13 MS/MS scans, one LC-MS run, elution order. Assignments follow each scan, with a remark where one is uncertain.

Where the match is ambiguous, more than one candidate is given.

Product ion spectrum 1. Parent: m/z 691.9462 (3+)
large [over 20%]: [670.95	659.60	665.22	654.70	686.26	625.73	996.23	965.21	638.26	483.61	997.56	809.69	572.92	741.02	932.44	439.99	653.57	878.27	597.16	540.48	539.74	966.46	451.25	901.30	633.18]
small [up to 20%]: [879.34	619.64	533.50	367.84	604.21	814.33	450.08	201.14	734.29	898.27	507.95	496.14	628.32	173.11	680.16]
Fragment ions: 173.11 = a2, 201.14 = b2, 367.84 = y6(2+), 450.08 = y4, 483.61 = y9(2+), 496.14 = b5, 539.74 = y10(2+), 597.16 = y5, 659.60 = precursor-H3PO4(3+), 670.95 = b13(2+), 686.26 = precursor-H2O(3+), 734.29 = y6, 741.02 = y14-H3PO4(2+), 878.27 = y8, 898.27 = b9-H3PO4, 965.21 = y9, 996.23 = b9
Call: LSSAHS(+79.97)MSDLSGSHM(+15.99)SSEK - low; LSSAHSMS(+79.97)DLSGSHM(+15.99)SSEK - very low
Taxon: Homo sapiens

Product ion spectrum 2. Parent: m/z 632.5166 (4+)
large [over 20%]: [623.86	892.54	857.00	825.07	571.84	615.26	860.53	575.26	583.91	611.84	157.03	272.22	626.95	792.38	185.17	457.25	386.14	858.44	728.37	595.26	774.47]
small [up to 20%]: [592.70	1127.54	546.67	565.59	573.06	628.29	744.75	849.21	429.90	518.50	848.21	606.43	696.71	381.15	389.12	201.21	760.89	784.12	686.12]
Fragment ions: 157.03 = y1-H2O, 272.22 = y2, 386.14 = y3, 457.25 = y4, 628.29 = precursor-H2O(4+), 774.47 = y7
Call: (+57.02)-GSQVTHSSLEMTC(+57.02)YDSDDANPR - very low

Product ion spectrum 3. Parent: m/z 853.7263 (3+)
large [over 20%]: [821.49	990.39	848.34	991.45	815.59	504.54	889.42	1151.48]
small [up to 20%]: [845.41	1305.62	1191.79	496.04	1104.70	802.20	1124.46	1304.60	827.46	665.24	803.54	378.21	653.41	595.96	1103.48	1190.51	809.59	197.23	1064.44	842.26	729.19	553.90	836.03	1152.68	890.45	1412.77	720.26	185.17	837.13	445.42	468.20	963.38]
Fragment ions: 378.21 = y4, 445.42 = y9(2+), 468.20 = b4-H3PO4, 595.96 = y12(2+), 665.24 = y7, 729.19 = b13(2+), 802.20 = y8, 821.49 = precursor-H3PO4(3+), 836.03 = b15(2+), 889.42 = y9, 890.45 = y9+i, 990.39 = y10, 1103.48 = y11, 1190.51 = y12, 1304.60 = y13
Call: RQNS(+79.97)SDSISSLNSITSHSSIGSSK - low; RQNSS(+79.97)DSISSLNSITSHSSIGSSK - very low; RQNSSDS(+79.97)ISSLNSITSHSSIGSSK - very low
Taxon: Homo sapiens

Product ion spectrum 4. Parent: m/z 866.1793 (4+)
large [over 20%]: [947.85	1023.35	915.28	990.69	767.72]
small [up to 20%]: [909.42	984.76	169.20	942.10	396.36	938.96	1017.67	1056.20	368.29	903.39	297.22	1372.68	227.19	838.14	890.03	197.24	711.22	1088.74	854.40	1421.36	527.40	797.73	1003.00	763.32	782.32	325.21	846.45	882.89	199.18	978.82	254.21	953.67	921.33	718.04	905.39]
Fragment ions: 297.22 = b4, 368.29 = a5, 396.36 = b5, 527.40 = y4, 718.04 = y13(2+), 846.45 = y15(2+), 903.39 = y16(2+), 905.39 = y8-H3PO4, 915.28 = y24(3+), 938.96 = y17(2+), 947.85 = y25(3+), 953.67 = y18-H3PO4(2+), 990.69 = y26(3+), 1017.67 = y19-H3PO4(2+), 1056.20 = y28(3+)
Call: AGAPVPEPPKEEQQQALEQFAAAAAHST(+79.97)PVRR - low; AGAPVPEPPKEEQQQALEQFAAAAAHS(+79.97)TPVRR - low
Taxon: Homo sapiens

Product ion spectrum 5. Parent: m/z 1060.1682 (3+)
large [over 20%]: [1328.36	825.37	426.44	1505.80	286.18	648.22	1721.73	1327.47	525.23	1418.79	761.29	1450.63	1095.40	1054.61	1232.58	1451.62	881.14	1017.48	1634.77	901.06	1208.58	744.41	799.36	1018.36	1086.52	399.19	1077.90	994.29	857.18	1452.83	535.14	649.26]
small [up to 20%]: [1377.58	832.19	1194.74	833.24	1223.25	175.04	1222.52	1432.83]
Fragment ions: 175.04 = y1, 426.44 = b4, 525.23 = b5, 799.36 = b15-H2O(2+) or b15-NH3(2+), 994.29 = b19-H2O(2+) or y28(3+), 1086.52 = y10, 1222.52 = y23(2+), 1327.47 = y25(2+), 1450.63 = y14, 1451.62 = y14+i, 1634.77 = y16, 1721.73 = y17
Call: TPVQVPLPHPMQMSALGGYSSVSSC(+57.02)NGYGR selected as M+1 - medium

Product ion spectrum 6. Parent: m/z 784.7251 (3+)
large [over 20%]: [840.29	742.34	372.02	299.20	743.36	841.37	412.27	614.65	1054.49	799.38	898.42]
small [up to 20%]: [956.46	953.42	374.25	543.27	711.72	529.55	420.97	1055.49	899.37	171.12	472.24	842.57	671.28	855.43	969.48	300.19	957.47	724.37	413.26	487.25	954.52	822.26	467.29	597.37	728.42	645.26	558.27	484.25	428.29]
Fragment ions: 171.12 = b2, 299.20 = b3, 372.02 = y7(2+) or y8-H3PO4(2+), 374.25 = y4-H3PO4, 412.27 = b4, 413.26 = b4+i, 420.97 = y8(2+), 428.29 = y9-H3PO4(2+), 472.24 = y4, 487.25 = y5-H3PO4, 543.27 = b5, 558.27 = y6-H3PO4, 645.26 = y7-H3PO4, 671.28 = b6, 742.34 = y8-H3PO4, 743.36 = y7, 799.38 = b7, 822.26 = y8-H2O, 840.29 = y8, 855.43 = y9-H3PO4, 898.42 = b8, 899.37 = b8+i, 953.42 = y9, 954.52 = y9+i, 956.46 = y10-H3PO4, 957.47 = y10-H3PO4+i, 969.48 = b9, 1054.49 = y10, 1055.49 = y10+i
Call: AVQLMQQVASNGATLPSALSAS(+79.97)K - low; AVQLMQQVASNGATLPSALS(+79.97)ASK - low
Taxon: Homo sapiens

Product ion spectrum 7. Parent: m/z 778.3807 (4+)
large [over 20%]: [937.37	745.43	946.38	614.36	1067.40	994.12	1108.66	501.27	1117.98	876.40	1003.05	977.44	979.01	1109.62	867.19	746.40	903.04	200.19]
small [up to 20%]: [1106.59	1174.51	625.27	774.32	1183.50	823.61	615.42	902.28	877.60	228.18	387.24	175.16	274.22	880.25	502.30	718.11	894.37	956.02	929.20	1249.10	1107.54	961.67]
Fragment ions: 175.16 = y1, 200.19 = a2, 228.18 = b2, 274.22 = y2, 387.24 = y3, 501.27 = y4, 502.30 = y4+i, 614.36 = y5, 615.42 = y5+i, 718.11 = b13(2+), 745.43 = y6, 746.40 = y6+i, 774.32 = b14(2+), 867.19 = b16(2+), 876.40 = y7, 894.37 = b17-NH3(2+) or b17-H2O(2+), 903.04 = b17(2+), 937.37 = b8, 946.38 = b18(2+), 977.44 = y8, 1003.05 = b19(2+), 1067.40 = b20(2+), 1106.59 = y9, 1107.54 = y9+i, 1117.98 = b21(2+), 1174.51 = b22-H2O(2+), 1183.50 = b22(2+), 1249.10 = b23(2+)
Call: NLLDNHTEGSSEHLGQ(+0.98)ASIETMMLNLVR - low; NLLDNHTEGSSEHLGQASIETMMLNLVR selected as M+1 - low; NLLDN(+0.98)HTEGSSEHLGQASIETMMLNLVR - very low
Taxon: Homo sapiens

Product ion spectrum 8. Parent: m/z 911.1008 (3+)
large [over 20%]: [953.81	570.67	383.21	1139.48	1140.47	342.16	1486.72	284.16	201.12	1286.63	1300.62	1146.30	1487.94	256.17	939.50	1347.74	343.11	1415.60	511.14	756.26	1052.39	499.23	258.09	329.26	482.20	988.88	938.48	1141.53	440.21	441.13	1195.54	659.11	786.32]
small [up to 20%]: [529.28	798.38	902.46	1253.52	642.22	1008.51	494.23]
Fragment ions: 258.09 = b3, 329.26 = b4, 440.21 = b5-H2O, 494.23 = y4, 511.14 = b6-H2O, 529.28 = b6, 570.67 = b13(2+), 642.22 = b7, 756.26 = y6, 988.88 = b21(2+), 1139.48 = y10-H2O
Call: EGAAEALAAGADIAEFSVGGM(+57.02)DFSLFK - very low

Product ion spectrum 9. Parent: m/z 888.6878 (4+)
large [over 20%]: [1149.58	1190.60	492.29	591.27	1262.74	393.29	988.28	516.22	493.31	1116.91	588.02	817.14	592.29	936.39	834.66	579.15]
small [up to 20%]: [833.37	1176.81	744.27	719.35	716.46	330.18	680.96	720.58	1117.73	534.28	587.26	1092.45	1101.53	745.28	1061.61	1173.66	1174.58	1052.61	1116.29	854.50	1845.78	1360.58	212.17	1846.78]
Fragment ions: 393.29 = y3, 492.29 = y4, 579.15 = a5, 587.26 = y10(2+), 591.27 = y5, 719.35 = y6, 744.27 = b6, 817.14 = b14(2+), 833.37 = y7, 936.39 = b8-H2O, 1101.53 = b9, 1116.29 = b19(2+), 1173.66 = y10
Call: FSQMLHPIFEEASDVIKEEFPNENQVVFAR selected as M+1 - medium; FSQMLHPIFEEASDVIKEEFPNEN(+0.98)QVVFAR - very low; FSQMLHPIFEEASDVIKEEFPN(+0.98)ENQVVFAR - very low
Taxon: Homo sapiens

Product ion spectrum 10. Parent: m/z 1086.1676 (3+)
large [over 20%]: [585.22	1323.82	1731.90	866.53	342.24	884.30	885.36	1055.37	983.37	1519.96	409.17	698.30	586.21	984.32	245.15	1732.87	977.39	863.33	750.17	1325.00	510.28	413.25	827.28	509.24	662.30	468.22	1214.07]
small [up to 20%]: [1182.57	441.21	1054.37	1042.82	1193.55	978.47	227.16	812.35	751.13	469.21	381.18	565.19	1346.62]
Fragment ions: 342.24 = y3-H2O, 585.22 = y5, 586.21 = y5+i, 662.30 = b12(2+), 698.30 = y6, 750.17 = b7, 827.28 = y7, 863.33 = b8, 866.53 = y16(2+), 884.30 = y8, 983.37 = y9, 984.32 = y9+i, 1054.37 = y10, 1182.57 = y11, 1731.90 = y16, 1732.87 = y16+i
Call: AFMEAAEITDEDNSIAAMYQAVGELPQANR selected as M+1 - medium

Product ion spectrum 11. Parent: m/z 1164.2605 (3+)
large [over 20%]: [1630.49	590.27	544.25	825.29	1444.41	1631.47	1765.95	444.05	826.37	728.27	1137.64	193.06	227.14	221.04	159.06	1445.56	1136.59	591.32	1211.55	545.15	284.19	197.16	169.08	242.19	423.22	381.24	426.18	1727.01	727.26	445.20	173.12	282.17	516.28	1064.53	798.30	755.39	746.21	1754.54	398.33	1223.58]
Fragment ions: none
Call: no peptide assigned

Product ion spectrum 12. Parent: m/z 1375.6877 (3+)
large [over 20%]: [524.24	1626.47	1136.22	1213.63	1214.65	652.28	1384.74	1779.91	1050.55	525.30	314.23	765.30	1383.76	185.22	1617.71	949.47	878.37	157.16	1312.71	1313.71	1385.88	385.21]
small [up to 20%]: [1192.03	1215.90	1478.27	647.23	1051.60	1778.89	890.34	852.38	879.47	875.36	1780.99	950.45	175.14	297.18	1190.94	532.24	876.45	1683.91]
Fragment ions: 157.16 = a2, 175.14 = y1, 185.22 = b2, 297.18 = b3-NH3, 314.23 = b3, 385.21 = b4, 524.24 = y4, 525.30 = y4+i, 532.24 = b5, 647.23 = b6, 652.28 = y5, 765.30 = y6, 875.36 = b8, 878.37 = y7, 879.47 = y7+i, 890.34 = y16(2+), 949.47 = y8, 950.45 = y8+i, 1050.55 = y9, 1051.60 = y9+i, 1136.22 = y21(2+), 1213.63 = y10, 1214.65 = y10+i, 1312.71 = y11, 1313.71 = y11+i, 1383.76 = y12, 1384.74 = y26(2+), 1779.91 = y16, 1780.99 = y16+i
Call: ALEAFDLDPAQWGVNVQPYSGSPAN(+0.98)LAVYTALLQPHDR - medium; ALEAFDLDPAQWGVNVQPYSGSPANLAVYTALLQPHDR selected as M+1 - very low
Taxon: Homo sapiens

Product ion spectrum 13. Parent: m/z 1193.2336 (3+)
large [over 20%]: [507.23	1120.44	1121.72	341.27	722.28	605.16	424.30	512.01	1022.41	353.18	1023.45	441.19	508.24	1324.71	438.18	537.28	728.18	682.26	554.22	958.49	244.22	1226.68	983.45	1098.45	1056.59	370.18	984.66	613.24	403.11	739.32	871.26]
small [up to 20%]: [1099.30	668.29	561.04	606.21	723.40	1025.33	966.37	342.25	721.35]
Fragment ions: 244.22 = y2, 341.27 = y3, 353.18 = b3-NH3, 370.18 = b3, 441.19 = b4, 507.23 = y5-H3PO4, 512.01 = y10-H3PO4(2+) or y9(2+), 537.28 = b5-NH3, 554.22 = b5, 561.04 = y10(2+), 605.16 = y5, 606.21 = y5+i, 668.29 = b6, 721.35 = b7-H2O, 722.28 = b7-NH3, 723.40 = b7-NH3+i, 728.18 = y13(2+), 739.32 = b7, 966.37 = b9-NH3, 983.45 = b9, 1022.41 = y10-H3PO4, 1098.45 = b10, 1099.30 = b10+i, 1120.44 = y10, 1226.68 = y12-H3PO4, 1324.71 = y12
Call: QLQAINAMIDPDGTLEALNNMGFPSAM(+15.99)LPS(+79.97)PPK - high
Formula: C152H246N39O52PS3
Theoretical neutral mass: 3576.6704 Da
Matched intensity: 68%

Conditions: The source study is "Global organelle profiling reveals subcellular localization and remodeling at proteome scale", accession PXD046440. Species in the dataset: Homo sapiens and Human coronavirus OC43. The study maps the subcellular location of human proteins by immuno-capture of organelles and subcellular structures from HEK293 cells carrying CRISPR-introduced endogenous tags, followed by mass spectrometry. It also profiles how protein localization changes after infection with coronavirus OC43. A centrifugation-based nuclear/organelle/cytosol fractionation complements the immunoprecipitations. Sample conditions: strain: HEK293; material: cells. The protein sample was treated with trypsin for digestion. These are HCD spectra acquired on Orbitrap Fusion Lumos. MS2 resolution: low (0.5 m/z tolerance).